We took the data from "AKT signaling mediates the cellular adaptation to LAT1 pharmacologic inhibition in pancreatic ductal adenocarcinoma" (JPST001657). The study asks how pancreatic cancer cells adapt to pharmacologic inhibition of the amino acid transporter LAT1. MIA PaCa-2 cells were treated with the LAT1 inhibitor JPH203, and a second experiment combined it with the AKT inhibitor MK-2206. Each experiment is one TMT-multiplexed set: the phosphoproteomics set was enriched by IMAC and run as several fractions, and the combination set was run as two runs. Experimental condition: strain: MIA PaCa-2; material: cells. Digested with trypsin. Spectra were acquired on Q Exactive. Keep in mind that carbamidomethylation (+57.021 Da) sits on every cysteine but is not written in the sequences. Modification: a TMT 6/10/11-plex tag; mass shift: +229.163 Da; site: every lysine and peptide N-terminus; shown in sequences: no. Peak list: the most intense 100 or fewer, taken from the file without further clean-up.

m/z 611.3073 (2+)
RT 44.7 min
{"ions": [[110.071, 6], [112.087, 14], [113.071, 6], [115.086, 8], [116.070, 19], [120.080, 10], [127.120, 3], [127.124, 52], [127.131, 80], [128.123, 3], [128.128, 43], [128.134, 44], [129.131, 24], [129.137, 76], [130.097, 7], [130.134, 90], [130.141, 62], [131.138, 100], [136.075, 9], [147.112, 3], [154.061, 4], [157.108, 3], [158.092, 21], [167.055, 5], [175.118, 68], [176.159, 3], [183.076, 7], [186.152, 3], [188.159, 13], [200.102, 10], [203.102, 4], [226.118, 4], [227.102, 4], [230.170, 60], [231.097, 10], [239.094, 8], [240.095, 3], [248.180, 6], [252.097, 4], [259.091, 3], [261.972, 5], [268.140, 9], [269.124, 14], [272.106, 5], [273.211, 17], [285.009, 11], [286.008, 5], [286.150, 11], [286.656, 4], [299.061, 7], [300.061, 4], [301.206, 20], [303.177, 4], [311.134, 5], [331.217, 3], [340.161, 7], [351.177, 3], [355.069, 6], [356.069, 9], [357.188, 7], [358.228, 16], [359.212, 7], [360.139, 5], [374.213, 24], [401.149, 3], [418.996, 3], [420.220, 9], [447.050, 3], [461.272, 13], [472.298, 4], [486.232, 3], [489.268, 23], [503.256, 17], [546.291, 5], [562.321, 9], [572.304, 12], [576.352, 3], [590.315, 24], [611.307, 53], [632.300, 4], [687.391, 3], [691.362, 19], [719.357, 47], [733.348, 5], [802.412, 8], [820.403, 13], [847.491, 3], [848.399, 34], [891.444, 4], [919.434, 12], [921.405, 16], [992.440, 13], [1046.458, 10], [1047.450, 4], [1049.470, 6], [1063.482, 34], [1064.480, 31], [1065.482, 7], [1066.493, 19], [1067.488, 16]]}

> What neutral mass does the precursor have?
1220.600 Da, calculated as (m/z − 1.00728) × 2.

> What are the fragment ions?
[(131.138, "reporter ion"), (130.134, "reporter ion"), (127.131, "reporter ion"), (129.137, "reporter ion"), (175.118, "y1"), (130.141, "reporter ion"), (230.170, "cleaved tag"), (611.307, "precursor 2+"), (127.124, "reporter ion"), (719.357, "b5"), (128.134, "reporter ion"), (128.128, "reporter ion"), (848.399, "b6"), (590.315, "b4"), (129.131, "reporter ion"), (374.213, "y3"), (489.268, "b3"), (158.092, "y1-NH3"), (301.206, "b1"), (691.362, "a5"), (273.211, "a1"), (503.256, "y4"), (921.405, "y8"), (358.228, "b2"), (112.087, "R-NH3 immonium"), (820.403, "a6"), (461.272, "a3"), (919.434, "b7"), (572.304, "b4-H2O"), (286.150, "y2-NH3"), (200.102, "internal AQ"), (231.097, "internal TE"), (562.321, "a4"), (357.188, "y3-NH3"), (360.139, "internal TEE"), (733.348, "y6"), (303.177, "y2"), (632.300, "y5"), (891.444, "a7"), (203.102, "internal TE-CO"), (486.232, "y4-NH3"), (259.091, "internal EE"), (127.120, "reporter ion"), (128.123, "reporter ion"), (157.108, "y1-H2O")]

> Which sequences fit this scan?
* AGMTEEAQR (99%)

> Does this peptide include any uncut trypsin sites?
Count: 0.

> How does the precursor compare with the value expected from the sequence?
The m/z calculates to 611.3084, so the error is -1.8 ppm.